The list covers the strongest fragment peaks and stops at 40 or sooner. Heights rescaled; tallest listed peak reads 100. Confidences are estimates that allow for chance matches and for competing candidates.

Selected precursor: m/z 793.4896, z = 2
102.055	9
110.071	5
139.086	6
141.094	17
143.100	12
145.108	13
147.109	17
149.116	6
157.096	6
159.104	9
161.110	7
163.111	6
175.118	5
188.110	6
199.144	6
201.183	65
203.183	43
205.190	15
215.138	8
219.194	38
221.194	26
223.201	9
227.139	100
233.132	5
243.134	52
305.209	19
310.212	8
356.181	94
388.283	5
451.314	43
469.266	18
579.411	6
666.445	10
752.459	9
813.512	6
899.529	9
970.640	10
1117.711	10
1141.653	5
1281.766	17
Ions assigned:
| m/z | ion |
|---|---|
| 102.055 | imm E |
| 199.144 | a2 |
| 227.139 | b2 |
| 305.209 | whole tag |
| 356.181 | b3 |
| 451.314 | y1 |
| 469.266 | b4 |
| 970.640 | y3 |
| 1117.711 | y4 |
Possible identities:
* [+42.0106]-ALELFSK[+304.2054]K[+304.2054] (prob. 99%)
Modifications: acetylation on the N-terminus, an iTRAQ 8-plex tag on K7 and an iTRAQ 8-plex tag on K8
Formula: C60[13C]14H124N16[15N]2O19
Mass error: -3.4 ppm
Cleavages seen: 5 of 7
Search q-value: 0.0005
From protein: Uncharacterized protein (PTTT1_LOCUS13096, A0A8J9THS5)
Residues: 2-9
Protein's organism: Phaeodactylum tricornutum
Neutral mass: 1584.965 Da

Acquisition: Material from Phaeodactylum tricornutum was analysed. Trypsin digestion, iTRAQ 8-plex labelling, fractionation, IMAC phosphopeptide enrichment for phospho runs, LC-MS/MS on LTQ Orbitrap Velos or Velos Pro. Conditions of this sample: material: cells. enzyme=trypsin. Instrument of acquisition: LTQ Orbitrap Velos.